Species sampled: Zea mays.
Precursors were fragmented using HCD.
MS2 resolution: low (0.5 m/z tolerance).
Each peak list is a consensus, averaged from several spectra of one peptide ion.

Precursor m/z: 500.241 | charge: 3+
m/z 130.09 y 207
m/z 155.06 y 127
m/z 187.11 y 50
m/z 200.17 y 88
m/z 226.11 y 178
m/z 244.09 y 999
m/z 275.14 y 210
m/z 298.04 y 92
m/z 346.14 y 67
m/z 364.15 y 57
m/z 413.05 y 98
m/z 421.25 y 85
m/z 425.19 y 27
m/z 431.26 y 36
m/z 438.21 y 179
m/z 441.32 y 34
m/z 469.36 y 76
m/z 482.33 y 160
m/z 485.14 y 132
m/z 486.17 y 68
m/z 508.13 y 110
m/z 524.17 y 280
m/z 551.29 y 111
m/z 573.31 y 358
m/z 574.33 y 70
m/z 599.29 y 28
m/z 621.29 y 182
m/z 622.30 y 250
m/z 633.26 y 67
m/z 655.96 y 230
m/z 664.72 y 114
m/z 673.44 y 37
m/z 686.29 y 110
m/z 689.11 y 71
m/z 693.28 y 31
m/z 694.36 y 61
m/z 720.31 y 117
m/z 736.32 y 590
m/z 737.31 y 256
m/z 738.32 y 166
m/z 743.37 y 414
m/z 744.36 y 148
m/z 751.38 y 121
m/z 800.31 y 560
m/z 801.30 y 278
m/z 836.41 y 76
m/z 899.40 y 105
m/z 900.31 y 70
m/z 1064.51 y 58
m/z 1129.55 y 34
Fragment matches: y2 +KK = 275.14 | y3 +Y = 438.21 | y4 +L = 551.29 | y5 +A = 622.30 | y6 +E = 751.38 | y11++ = 664.72 | b5 = 486.17 | b5++ = 244.09 | y1-NH3 = 130.09 | y3-NH3 = 421.25 | y11-H2O++ = 655.96
Candidate sequences:
1. GIEADDM[Oxidation]EALYKK | 0.90
Modifications: oxidation on M7; Elemental formula: C64H103N15O24S; Share of listed intensity explained: 32%; Residues the ladder does not order: G1-I2, E3-D5, D6-M7